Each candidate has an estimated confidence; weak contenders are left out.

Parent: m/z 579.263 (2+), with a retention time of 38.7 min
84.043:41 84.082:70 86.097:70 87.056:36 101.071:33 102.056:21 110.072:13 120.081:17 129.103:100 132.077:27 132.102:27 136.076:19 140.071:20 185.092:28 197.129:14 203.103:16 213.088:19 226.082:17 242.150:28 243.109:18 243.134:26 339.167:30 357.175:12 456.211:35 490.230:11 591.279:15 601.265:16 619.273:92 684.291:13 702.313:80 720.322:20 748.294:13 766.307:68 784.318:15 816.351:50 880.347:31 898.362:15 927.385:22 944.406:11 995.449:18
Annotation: y1 (132.102), y5 (684.291), b6 (784.318), b7 (898.362), y2-18 (242.150), y2-17 (243.134), y3-17 (357.175), b2-18 (213.088), b4-18 (456.211), b5-18 (619.273), b6-64 (720.322), b6-18 (766.307), b7-18 (880.347), a1 (102.056), a2 (203.103), Imm-E-18 (84.043), Imm-K-17 (84.082), Imm-L/I (86.097), Imm-N (87.056), Imm-Q (101.071), Imm-Y (136.076)
Sequence: ETKDYM(+15.99)NQL [secure, 99%]
PTMs: oxidation on M6
Chemical formula: C48H76N12O19S
Matched intensity: 58%
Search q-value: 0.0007
Protein: F-box only protein 38 (FBXO38, Q6PIJ6)
Location: 25-33
Taxon: Homo sapiens

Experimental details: Organism: Homo sapiens. Conditions of this sample: extract: MHC class I immunoprecipitated peptides. Protease digestion: not performed. Instrument = orbitrap.